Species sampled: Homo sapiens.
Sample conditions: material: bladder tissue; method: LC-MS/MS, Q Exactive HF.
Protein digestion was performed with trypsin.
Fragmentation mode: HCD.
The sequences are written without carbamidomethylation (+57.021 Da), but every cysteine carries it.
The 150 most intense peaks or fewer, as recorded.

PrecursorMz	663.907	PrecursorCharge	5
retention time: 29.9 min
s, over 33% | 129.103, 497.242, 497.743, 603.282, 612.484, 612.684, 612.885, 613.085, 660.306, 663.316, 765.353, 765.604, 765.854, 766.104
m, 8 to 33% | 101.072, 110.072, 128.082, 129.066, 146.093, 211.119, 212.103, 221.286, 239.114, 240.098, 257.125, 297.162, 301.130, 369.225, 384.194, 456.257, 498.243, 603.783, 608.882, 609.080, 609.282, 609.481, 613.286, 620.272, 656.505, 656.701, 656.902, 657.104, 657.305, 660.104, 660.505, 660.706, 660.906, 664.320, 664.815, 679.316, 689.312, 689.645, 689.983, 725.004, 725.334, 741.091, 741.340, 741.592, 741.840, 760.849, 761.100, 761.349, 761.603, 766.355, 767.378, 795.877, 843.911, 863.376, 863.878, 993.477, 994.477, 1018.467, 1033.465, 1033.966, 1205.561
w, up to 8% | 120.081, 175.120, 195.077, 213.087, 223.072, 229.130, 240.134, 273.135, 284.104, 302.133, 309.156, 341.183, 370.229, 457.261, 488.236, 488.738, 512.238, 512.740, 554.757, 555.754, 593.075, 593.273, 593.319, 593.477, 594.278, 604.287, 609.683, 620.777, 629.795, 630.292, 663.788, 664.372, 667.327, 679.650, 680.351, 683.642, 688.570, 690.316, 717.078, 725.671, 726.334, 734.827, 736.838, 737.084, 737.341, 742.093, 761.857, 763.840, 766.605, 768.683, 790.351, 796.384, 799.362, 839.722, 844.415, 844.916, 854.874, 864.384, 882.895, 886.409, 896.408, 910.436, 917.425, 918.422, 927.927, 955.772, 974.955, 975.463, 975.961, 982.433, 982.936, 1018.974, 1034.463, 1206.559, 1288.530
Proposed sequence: QQPPNSFSQQHSETQGAEKPDPESSHSPPR with an M+1 precursor [90%]
Matched intensity: 46%; From protein: Ubiquinone biosynthesis protein COQ9, mitochondrial (COQ9, O75208); Protein positions: 52-81; Precursor neutral mass: 3314.499 Da (M+1 peak); Residues whose order the peaks leave open: P4-N5, S6-F7, T14-Q15, G16-A17, P22-E23
Fragment matches: y1 = 175.120, y3 = 369.225, y4 = 456.257, y5 = 593.319, y5++ = 297.162, y6 = 680.351, y7 = 767.378, y7++ = 384.194, y9 = 993.477, y9++ = 497.242, y10++ = 554.757, y11 = 1205.561, y11++ = 603.282, y12++ = 667.327, y13+++ = 488.236, y15++ = 795.877, y17++ = 910.436, y18++ = 974.955, y19++ = 1018.467, y19+++ = 679.316, y20+++ = 725.004, y25+++ = 917.425, y27^5 = 593.075, y28^5 = 612.484, b2 = 257.125, b7 = 799.362, b8 = 886.409, b2-H2O = 239.114, b2-NH3 = 240.098, b14-NH3++ = 790.351, b16-NH3++ = 882.895, b18-H2O++ = 982.433, a1 = 101.072, a2 = 229.130, precursor-H2O^5 = 660.104, precursor-NH3^5 = 660.306, internal-PPN = 309.156, internal-KPD = 341.183, internal-PPNSFS = 630.292, immonium H = 110.072, immonium F = 120.081, y3 iso1 = 370.229, y4 iso1 = 457.261, y9++ iso1 = 497.743, y9++ iso2 = 498.243, y27^5 iso1 = 593.273, y27^5 iso2 = 593.477, y11++ iso1 = 603.783, y11++ iso2 = 604.287, y28^5 iso1 = 612.684, y28^5 iso2 = 612.885, y28^5 iso3 = 613.085, precursor-NH3^5 iso1 = 660.505, precursor-NH3^5 iso2 = 660.706, precursor-NH3^5 iso3 = 660.906, y19+++ iso1 = 679.650, y20+++ iso1 = 725.334, y20+++ iso2 = 725.671, y15++ iso1 = 796.384, y18++ iso1 = 975.463, y18++ iso2 = 975.961, b18-H2O++ iso1 = 982.936, y9 iso1 = 994.477, y19++ iso1 = 1018.974, y11 iso1 = 1206.559